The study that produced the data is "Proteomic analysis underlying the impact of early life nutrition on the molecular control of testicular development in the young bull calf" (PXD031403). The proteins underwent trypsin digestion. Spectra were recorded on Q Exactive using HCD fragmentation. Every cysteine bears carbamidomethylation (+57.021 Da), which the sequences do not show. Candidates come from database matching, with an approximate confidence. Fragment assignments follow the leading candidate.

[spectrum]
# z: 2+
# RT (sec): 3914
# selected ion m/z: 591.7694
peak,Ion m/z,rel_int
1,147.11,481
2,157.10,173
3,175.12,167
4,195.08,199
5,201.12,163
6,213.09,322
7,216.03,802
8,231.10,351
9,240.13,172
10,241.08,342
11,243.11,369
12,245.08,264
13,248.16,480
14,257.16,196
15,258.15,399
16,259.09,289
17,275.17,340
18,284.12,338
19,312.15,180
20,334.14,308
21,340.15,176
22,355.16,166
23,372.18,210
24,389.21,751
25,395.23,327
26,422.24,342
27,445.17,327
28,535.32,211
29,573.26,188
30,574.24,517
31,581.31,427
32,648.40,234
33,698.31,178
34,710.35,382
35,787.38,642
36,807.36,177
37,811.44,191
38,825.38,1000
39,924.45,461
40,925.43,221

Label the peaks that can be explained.
147.11: y1 +K
248.16: y2 +T
395.23: y3 +F
581.31: y4 +W
710.35: y5 +E
825.38: y6 +D
924.45: y7 +V
259.09: b2 +EE
807.36: y6-H2O
241.08: b2-H2O
340.15: b3-H2O
231.10: a2

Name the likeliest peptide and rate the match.
EEVDEWFTK
Chance of being right: 99%
Next best: none close